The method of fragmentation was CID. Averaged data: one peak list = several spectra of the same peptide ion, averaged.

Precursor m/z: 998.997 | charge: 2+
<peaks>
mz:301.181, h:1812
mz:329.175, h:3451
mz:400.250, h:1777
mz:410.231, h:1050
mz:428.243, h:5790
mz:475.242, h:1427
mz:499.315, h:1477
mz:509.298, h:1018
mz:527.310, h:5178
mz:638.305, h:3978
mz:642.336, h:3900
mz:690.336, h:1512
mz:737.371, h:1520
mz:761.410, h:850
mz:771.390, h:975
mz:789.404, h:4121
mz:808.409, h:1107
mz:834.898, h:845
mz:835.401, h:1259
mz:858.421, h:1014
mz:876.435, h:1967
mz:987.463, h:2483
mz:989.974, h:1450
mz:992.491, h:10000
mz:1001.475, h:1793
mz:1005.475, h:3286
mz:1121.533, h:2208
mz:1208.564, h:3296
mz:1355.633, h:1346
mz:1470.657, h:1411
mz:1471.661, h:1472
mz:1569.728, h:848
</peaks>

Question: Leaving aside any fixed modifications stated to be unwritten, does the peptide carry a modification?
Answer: No reportable modification.

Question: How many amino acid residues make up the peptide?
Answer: 19 amino acid residues.

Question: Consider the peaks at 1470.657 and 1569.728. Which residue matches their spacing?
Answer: Gap: 99.071 | Match: valine (V) | Residue mass: 99.068

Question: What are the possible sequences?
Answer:
1) ATGVVVDFSEPSAVYDNVK 99%

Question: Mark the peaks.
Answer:
  301.181 a4
  329.175 b4
  400.250 a5
  410.231 b5-H2O
  428.243 b5
  475.242 y4
  499.315 a6
  509.298 b6-H2O
  527.310 b6
  638.305 y5
  642.336 b7
  737.371 y6
  761.410 a8
  771.390 b8-H2O
  789.404 b8
  808.409 y7
  834.898 y15 2+
  835.401 y15 2+ isotope
  858.421 b9-H2O
  876.435 b9
  987.463 b10-H2O
  989.974 parent-H2O 2+
  992.491 y9
  1005.475 b10
  1121.533 y10
  1208.564 y11
  1355.633 y12
  1470.657 y13
  1471.661 y13 isotope
  1569.728 y14

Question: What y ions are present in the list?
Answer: y4, y5, y6, y7, y9, y10, y11, y12, y13, y14 and y15.

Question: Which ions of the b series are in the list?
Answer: b4, b5, b6, b7, b8, b9 and b10.